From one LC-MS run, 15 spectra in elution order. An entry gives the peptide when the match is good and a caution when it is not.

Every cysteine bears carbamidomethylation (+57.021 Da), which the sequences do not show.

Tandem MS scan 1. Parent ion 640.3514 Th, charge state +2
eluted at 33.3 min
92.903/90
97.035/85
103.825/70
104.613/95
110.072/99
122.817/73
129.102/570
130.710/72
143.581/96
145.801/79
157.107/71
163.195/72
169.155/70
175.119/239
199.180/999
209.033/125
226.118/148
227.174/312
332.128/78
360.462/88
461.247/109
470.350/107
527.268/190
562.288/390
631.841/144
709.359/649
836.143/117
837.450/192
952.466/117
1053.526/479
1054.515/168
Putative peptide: ILTGAGTKESFR (fair)
Peak labels:
92.903/90 [unassigned]
97.035/85 [unassigned]
103.825/70 [unassigned]
104.613/95 [unassigned]
110.072/99 [unassigned]
122.817/73 [unassigned]
129.102/570 [unassigned]
130.710/72 [unassigned]
143.581/96 [unassigned]
145.801/79 [unassigned]
157.107/71 [y1-H2O]
163.195/72 [unassigned]
169.155/70 [unassigned]
175.119/239 [y1]
199.180/999 [a2]
209.033/125 [unassigned]
226.118/148 [unassigned]
227.174/312 [b2]
332.128/78 [unassigned]
360.462/88 [unassigned]
461.247/109 [unassigned]
470.350/107 [unassigned]
527.268/190 [y10²⁺]
562.288/390 [unassigned]
631.841/144 [prec-NH3²⁺]
709.359/649 [unassigned]
836.143/117 [unassigned]
837.450/192 [unassigned]
952.466/117 [unassigned]
1053.526/479 [y10]
1054.515/168 [unassigned]

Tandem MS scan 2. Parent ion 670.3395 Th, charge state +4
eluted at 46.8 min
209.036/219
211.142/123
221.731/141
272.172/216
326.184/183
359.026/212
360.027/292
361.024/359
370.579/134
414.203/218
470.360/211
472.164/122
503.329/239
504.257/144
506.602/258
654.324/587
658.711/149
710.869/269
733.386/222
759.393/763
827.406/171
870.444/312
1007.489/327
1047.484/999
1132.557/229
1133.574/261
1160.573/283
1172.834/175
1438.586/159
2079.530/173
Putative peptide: unidentified

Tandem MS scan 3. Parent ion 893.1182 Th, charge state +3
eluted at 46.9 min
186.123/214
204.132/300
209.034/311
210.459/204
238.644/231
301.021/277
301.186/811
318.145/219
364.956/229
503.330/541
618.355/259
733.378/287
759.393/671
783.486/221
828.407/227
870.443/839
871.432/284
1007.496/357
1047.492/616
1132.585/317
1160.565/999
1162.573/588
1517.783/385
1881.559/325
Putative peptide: not identified

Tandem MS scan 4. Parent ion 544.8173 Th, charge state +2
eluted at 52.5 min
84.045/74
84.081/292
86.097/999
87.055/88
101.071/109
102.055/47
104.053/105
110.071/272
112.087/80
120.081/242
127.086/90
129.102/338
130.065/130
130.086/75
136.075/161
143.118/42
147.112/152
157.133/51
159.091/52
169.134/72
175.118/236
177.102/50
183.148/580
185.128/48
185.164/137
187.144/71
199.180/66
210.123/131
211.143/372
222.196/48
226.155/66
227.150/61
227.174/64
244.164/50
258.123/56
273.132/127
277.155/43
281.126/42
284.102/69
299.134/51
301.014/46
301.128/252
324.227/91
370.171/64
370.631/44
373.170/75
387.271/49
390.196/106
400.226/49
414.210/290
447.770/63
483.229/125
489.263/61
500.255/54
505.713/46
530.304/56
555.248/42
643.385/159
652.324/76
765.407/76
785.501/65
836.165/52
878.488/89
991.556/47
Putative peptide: PLLIYVNEK (good)
Peak labels:
84.045/74 [E-H2O immonium]
84.081/292 [K-NH3 immonium]
86.097/999 [L/I immonium]
87.055/88 [N immonium]
101.071/109 [unassigned]
102.055/47 [E immonium]
104.053/105 [unassigned]
110.071/272 [unassigned]
112.087/80 [unassigned]
120.081/242 [unassigned]
127.086/90 [unassigned]
129.102/338 [y1-H2O]
130.065/130 [unassigned]
130.086/75 [y1-NH3]
136.075/161 [Y immonium]
143.118/42 [unassigned]
147.112/152 [y1]
157.133/51 [unassigned]
159.091/52 [unassigned]
169.134/72 [unassigned]
175.118/236 [unassigned]
177.102/50 [unassigned]
183.148/580 [a2]
185.128/48 [unassigned]
185.164/137 [unassigned]
187.144/71 [unassigned]
199.180/66 [unassigned]
210.123/131 [unassigned]
211.143/372 [b2]
222.196/48 [unassigned]
226.155/66 [unassigned]
227.150/61 [unassigned]
227.174/64 [unassigned]
244.164/50 [unassigned]
258.123/56 [unassigned]
273.132/127 [unassigned]
277.155/43 [unassigned]
281.126/42 [unassigned]
284.102/69 [unassigned]
299.134/51 [unassigned]
301.014/46 [unassigned]
301.128/252 [unassigned]
324.227/91 [b3]
370.171/64 [unassigned]
370.631/44 [unassigned]
373.170/75 [y3-NH3]
387.271/49 [unassigned]
390.196/106 [y3]
400.226/49 [unassigned]
414.210/290 [unassigned]
447.770/63 [unassigned]
483.229/125 [unassigned]
489.263/61 [y4]
500.255/54 [unassigned]
505.713/46 [unassigned]
530.304/56 [unassigned]
555.248/42 [unassigned]
643.385/159 [unassigned]
652.324/76 [y5]
765.407/76 [y6]
785.501/65 [unassigned]
836.165/52 [unassigned]
878.488/89 [y7]
991.556/47 [unassigned]

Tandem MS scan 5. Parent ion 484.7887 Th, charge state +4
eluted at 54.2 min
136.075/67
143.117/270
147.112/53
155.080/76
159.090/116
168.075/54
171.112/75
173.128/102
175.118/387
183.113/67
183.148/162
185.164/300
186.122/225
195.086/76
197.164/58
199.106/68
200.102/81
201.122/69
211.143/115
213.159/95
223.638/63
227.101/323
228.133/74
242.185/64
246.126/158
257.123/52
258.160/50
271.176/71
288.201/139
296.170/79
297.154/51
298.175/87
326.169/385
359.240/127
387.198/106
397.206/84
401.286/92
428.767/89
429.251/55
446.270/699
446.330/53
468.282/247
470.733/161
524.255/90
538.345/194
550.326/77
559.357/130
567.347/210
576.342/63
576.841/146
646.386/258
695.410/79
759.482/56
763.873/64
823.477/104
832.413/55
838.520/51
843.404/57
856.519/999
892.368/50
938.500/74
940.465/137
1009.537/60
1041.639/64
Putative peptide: unassigned
Several fragments fit a peptide of similar m/z: LVAVCLTHGHADHADGLDHLLR (5+), giving y1 175.12, b2 213.16, y2 288.20, y3 401.29, y4 538.35, y7 823.48, y8 938.50, y9 1009.54

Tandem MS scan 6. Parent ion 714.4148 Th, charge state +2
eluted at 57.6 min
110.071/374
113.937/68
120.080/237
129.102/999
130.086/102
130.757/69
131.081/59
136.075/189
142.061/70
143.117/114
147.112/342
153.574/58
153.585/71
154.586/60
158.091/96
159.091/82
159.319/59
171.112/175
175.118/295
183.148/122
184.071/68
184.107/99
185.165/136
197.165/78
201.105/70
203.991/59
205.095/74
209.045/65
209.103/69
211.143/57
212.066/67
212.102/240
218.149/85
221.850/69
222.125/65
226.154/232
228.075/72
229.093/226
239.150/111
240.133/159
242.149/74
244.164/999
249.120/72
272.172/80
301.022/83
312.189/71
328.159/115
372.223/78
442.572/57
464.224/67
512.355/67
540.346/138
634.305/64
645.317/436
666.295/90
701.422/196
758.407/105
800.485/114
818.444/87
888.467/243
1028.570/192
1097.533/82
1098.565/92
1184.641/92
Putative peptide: KQGILPLTFADPK (fair)
Peak labels:
110.071/374 [unassigned]
113.937/68 [unassigned]
120.080/237 [F immonium]
129.102/999 [y1-H2O]
130.086/102 [y1-NH3]
130.757/69 [unassigned]
131.081/59 [unassigned]
136.075/189 [unassigned]
142.061/70 [unassigned]
143.117/114 [unassigned]
147.112/342 [y1]
153.574/58 [unassigned]
153.585/71 [unassigned]
154.586/60 [unassigned]
158.091/96 [unassigned]
159.091/82 [unassigned]
159.319/59 [unassigned]
171.112/175 [unassigned]
175.118/295 [unassigned]
183.148/122 [unassigned]
184.071/68 [unassigned]
184.107/99 [unassigned]
185.165/136 [unassigned]
197.165/78 [unassigned]
201.105/70 [unassigned]
203.991/59 [unassigned]
205.095/74 [unassigned]
209.045/65 [unassigned]
209.103/69 [unassigned]
211.143/57 [unassigned]
212.066/67 [unassigned]
212.102/240 [unassigned]
218.149/85 [unassigned]
221.850/69 [unassigned]
222.125/65 [unassigned]
226.154/232 [y2-H2O]
228.075/72 [unassigned]
229.093/226 [unassigned]
239.150/111 [b2-H2O]
240.133/159 [b2-NH3]
242.149/74 [unassigned]
244.164/999 [y2]
249.120/72 [unassigned]
272.172/80 [unassigned]
301.022/83 [unassigned]
312.189/71 [int PLT]
328.159/115 [unassigned]
372.223/78 [unassigned]
442.572/57 [unassigned]
464.224/67 [unassigned]
512.355/67 [a5]
540.346/138 [b5]
634.305/64 [unassigned]
645.317/436 [unassigned]
666.295/90 [unassigned]
701.422/196 [unassigned]
758.407/105 [unassigned]
800.485/114 [unassigned]
818.444/87 [unassigned]
888.467/243 [y8]
1028.570/192 [unassigned]
1097.533/82 [unassigned]
1098.565/92 [unassigned]
1184.641/92 [unassigned]

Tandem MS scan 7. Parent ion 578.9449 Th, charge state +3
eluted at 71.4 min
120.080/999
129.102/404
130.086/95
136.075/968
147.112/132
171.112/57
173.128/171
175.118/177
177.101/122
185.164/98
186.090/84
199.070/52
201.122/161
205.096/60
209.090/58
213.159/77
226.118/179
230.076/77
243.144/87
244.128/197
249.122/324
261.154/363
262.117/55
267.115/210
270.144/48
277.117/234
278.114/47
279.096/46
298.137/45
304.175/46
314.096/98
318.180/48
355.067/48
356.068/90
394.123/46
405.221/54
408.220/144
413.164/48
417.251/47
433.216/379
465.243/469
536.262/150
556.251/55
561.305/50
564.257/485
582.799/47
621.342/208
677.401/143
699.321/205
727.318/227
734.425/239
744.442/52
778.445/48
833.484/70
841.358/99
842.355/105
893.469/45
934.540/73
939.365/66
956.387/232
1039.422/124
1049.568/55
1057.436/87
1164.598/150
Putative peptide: no reliable match
Several fragments fit a peptide of similar m/z: RFEMYNDTVLGFNK (3+), giving y1 147.11, y2 261.15, b2 304.18, b3 433.22, y4 465.24, b4 564.26, y6 677.40, b5 727.32, y7 778.45, y8 893.47, b7 956.39, b8 1057.44

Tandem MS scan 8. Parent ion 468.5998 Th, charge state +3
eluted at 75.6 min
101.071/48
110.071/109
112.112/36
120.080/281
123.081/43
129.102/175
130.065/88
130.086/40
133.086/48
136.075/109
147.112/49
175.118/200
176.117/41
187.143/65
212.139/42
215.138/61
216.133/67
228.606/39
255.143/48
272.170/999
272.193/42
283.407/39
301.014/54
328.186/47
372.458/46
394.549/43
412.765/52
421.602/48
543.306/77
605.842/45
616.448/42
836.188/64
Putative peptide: SKIDVLTIFDPR (fair)
Peak labels:
101.071/48 [unassigned]
110.071/109 [unassigned]
112.112/36 [unassigned]
120.080/281 [F immonium]
123.081/43 [unassigned]
129.102/175 [unassigned]
130.065/88 [unassigned]
130.086/40 [unassigned]
133.086/48 [unassigned]
136.075/109 [unassigned]
147.112/49 [unassigned]
175.118/200 [y1]
176.117/41 [unassigned]
187.143/65 [int LT-CO]
212.139/42 [unassigned]
215.138/61 [int LT]
216.133/67 [b2]
228.606/39 [unassigned]
255.143/48 [y2-NH3]
272.170/999 [y2]
272.193/42 [unassigned]
283.407/39 [unassigned]
301.014/54 [unassigned]
328.186/47 [int IDV]
372.458/46 [unassigned]
394.549/43 [unassigned]
412.765/52 [unassigned]
421.602/48 [unassigned]
543.306/77 [b5]
605.842/45 [unassigned]
616.448/42 [unassigned]
836.188/64 [unassigned]

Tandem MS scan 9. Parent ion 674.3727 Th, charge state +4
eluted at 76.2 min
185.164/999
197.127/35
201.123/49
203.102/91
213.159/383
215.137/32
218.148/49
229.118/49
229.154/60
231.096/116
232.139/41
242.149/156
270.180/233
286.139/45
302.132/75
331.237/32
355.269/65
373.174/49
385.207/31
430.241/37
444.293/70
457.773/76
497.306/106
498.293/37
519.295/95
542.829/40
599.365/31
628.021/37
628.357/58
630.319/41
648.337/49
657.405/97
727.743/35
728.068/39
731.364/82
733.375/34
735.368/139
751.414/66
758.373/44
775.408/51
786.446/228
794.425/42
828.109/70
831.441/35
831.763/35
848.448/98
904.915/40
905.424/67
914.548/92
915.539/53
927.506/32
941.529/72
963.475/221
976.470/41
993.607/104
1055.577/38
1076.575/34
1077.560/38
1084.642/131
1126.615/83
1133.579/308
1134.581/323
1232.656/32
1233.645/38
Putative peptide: unassigned

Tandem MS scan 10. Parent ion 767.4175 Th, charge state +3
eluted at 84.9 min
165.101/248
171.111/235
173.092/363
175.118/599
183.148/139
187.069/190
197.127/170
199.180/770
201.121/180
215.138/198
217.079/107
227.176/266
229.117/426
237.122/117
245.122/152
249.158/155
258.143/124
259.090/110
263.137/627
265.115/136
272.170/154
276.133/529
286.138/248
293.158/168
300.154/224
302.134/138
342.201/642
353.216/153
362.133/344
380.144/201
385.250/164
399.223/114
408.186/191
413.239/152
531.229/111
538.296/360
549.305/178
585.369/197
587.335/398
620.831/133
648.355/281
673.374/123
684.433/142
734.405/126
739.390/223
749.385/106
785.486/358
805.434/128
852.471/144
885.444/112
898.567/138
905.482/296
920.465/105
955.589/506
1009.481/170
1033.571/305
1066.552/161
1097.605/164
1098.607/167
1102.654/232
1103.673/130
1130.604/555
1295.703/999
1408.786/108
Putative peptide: no peptide assigned

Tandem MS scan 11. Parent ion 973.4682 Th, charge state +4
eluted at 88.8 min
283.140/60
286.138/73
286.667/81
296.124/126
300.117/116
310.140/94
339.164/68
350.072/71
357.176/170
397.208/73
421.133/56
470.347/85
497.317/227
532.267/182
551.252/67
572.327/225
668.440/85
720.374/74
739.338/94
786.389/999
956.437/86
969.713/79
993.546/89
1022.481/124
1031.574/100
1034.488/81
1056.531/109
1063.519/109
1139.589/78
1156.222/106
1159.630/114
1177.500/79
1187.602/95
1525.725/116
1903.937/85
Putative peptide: no reliable match

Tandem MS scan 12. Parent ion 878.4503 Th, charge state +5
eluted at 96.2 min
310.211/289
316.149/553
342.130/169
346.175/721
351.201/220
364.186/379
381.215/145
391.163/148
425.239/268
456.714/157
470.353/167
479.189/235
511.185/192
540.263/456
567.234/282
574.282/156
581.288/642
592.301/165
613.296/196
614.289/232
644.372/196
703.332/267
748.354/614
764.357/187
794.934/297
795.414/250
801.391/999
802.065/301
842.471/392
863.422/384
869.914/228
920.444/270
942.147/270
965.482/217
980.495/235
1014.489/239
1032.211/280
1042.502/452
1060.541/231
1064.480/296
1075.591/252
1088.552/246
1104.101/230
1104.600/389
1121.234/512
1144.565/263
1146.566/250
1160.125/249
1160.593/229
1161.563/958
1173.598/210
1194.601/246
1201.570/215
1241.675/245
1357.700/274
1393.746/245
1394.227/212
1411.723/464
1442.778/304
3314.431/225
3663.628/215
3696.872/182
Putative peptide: no confident match

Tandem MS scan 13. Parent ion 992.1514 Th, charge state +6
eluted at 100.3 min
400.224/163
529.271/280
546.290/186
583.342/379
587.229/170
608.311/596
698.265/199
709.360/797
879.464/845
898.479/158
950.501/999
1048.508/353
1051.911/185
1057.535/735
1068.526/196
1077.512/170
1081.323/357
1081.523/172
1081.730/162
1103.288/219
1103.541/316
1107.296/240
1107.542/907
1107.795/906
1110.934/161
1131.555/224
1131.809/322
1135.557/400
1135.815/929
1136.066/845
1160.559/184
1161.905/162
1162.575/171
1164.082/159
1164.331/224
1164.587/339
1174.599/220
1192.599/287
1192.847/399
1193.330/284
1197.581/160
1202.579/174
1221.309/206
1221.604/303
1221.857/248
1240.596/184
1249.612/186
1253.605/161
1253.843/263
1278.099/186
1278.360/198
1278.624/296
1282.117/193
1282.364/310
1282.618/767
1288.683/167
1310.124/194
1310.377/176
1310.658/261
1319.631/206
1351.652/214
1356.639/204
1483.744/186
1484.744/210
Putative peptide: no reliable match

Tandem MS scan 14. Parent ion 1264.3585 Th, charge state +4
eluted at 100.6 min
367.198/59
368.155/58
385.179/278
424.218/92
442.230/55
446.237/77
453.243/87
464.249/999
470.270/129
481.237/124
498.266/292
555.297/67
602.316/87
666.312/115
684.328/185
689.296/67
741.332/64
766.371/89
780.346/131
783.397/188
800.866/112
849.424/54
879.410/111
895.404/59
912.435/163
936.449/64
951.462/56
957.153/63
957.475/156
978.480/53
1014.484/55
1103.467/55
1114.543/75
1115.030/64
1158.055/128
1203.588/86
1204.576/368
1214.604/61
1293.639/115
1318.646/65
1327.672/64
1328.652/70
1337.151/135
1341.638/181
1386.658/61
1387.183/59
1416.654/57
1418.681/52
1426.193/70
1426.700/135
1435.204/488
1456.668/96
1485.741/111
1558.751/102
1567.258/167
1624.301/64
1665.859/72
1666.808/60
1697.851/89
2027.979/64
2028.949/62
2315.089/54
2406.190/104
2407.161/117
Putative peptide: unassigned

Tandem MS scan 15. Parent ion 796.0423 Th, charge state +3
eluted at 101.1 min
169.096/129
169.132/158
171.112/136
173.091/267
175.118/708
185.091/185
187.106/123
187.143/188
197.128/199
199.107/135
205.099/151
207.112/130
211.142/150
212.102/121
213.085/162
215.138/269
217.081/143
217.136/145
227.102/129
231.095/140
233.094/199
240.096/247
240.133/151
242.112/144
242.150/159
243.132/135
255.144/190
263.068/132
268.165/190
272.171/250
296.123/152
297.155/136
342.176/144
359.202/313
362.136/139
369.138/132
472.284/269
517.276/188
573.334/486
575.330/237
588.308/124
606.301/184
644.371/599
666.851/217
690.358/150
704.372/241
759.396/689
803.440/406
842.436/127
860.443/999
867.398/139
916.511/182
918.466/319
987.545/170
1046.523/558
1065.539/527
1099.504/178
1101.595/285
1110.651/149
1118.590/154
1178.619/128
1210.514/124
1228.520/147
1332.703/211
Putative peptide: no reliable match
Several fragments fit a peptide of similar m/z: MTDYDKLTMEIWTDATISPR (3+), giving y1 175.12, b2 233.09, y2 272.17, y3 359.20, y4 472.28, y5 573.33, y6 644.37, y7 759.40, y8 860.44, y9 1046.52, b10 1228.52

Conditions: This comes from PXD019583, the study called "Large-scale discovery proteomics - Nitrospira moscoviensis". organism=Nitrospira moscoviensis. The protease here was trypsin. Mass spectrometer: Q Exactive.